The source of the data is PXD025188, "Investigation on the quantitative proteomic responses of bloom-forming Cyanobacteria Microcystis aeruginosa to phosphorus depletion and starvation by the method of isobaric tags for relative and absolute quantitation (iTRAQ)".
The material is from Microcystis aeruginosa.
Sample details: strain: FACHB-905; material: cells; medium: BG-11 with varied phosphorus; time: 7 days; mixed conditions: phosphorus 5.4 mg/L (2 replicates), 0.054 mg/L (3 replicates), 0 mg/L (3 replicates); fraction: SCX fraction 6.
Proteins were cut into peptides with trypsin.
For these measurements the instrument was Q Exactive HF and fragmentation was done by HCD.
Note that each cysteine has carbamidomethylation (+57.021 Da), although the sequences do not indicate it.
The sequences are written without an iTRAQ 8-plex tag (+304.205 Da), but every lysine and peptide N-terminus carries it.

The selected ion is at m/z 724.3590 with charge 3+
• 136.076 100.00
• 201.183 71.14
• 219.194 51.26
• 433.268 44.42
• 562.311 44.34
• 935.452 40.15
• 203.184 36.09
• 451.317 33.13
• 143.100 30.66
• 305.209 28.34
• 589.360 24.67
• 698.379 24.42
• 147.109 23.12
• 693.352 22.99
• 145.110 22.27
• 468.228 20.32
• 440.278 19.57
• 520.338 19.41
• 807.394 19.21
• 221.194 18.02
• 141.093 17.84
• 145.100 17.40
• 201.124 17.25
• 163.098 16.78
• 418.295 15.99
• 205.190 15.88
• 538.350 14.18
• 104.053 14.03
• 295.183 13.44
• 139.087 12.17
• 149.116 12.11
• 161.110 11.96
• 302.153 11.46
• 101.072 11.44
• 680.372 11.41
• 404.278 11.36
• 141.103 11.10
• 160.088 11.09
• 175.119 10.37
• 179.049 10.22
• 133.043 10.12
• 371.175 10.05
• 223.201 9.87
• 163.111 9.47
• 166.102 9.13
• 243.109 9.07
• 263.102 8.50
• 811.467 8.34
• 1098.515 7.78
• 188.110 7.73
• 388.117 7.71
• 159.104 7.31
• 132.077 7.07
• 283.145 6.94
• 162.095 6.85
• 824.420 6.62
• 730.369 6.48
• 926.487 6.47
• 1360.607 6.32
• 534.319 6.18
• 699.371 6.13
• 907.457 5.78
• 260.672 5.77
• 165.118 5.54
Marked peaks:
m/z 451.317: y1+ +K
m/z 538.350: y2+ +S
m/z 698.379: y3+ +C
m/z 811.467: y4+ +L
m/z 926.487: y5+ +D
m/z 433.268: b1+ +Q
m/z 562.311: b2+ +E
m/z 693.352: b3+ +M
m/z 807.394: b4+ +N
m/z 935.452: b5+ +Q
m/z 1098.515: b6+ +Y
m/z 1360.607: b8+ +FD
m/z 520.338: y2-H2O+
m/z 260.672: y2-H2O++
m/z 680.372: y3-H2O+
m/z 534.319: a2+
m/z 907.457: a5+
m/z 101.072: Imm-Q
m/z 104.053: Imm-M
m/z 133.043: Imm-C(cam)
m/z 136.076: Imm-Y
m/z 305.209: whole tag
First choice: QEMNQYFDLCSK [almost certain]
PTMs: only the fixed ones; Monoisotopic mass: 2170.0648 Da; Precursor mass error: -4.4 ppm; Bonds covered: 11 of 11; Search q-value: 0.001; Protein: Phycobiliprotein ApcE (apcE, B0JW16); Location: 622-633; Organism: Microcystis aeruginosa; Measured neutral mass: 2170.055 Da